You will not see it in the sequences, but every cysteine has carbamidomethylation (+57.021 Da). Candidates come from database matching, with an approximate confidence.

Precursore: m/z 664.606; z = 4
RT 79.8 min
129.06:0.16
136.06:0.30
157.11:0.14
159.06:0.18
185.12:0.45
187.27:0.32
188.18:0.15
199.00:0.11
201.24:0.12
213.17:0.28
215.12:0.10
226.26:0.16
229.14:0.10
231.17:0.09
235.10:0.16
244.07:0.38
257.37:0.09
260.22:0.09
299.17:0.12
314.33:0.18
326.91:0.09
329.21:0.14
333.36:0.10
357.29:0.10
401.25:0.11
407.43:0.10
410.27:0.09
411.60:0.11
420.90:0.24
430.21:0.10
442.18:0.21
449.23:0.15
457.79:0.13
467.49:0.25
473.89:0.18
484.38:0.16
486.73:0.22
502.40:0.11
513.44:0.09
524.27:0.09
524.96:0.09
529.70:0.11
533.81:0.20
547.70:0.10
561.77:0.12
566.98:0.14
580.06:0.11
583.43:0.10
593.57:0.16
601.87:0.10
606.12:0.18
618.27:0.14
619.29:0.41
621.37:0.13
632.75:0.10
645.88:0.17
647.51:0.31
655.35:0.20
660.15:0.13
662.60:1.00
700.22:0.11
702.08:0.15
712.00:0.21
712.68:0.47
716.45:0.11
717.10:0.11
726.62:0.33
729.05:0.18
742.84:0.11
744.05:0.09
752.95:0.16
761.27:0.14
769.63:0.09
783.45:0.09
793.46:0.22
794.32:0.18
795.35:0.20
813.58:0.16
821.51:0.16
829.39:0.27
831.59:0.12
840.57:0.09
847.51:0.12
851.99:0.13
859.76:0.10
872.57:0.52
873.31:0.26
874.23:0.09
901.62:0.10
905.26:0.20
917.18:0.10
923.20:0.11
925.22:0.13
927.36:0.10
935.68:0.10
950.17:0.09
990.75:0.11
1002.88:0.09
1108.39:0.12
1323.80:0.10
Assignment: LVTLTADVVSAYVSNNHVQSAELPK
Estimated probability: 0.99
Chemical formula: C117H191N31O39
Share of listed intensity explained: 26%
Bonds covered: 10 of 24
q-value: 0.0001
Organism: Methylorubrum extorquens
Observed mass: 2654.395 Da
Order not shown by the fragments: L1-V2, L4-V8, S10-A11, N15-E22, P24-K25
Matched peaks:
imm Y	136.06
a2	185.12
b2	213.17
y2	244.07
b3	314.33
y3	357.29
y11++	619.29
y12++	662.60
y13++	712.00
y14++	793.46
b8	813.58
y16++	872.57
y12	1323.80

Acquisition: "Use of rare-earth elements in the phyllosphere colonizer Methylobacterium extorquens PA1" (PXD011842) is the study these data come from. The sample under study is from Methylorubrum extorquens PA1. Sample details: strain: PA1; material: bacterial cells. Protease for the digest: trypsin. Instrument: Orbitrap Fusion (fragmentation by HCD). The fragment scans are low resolution (about ±0.5 m/z).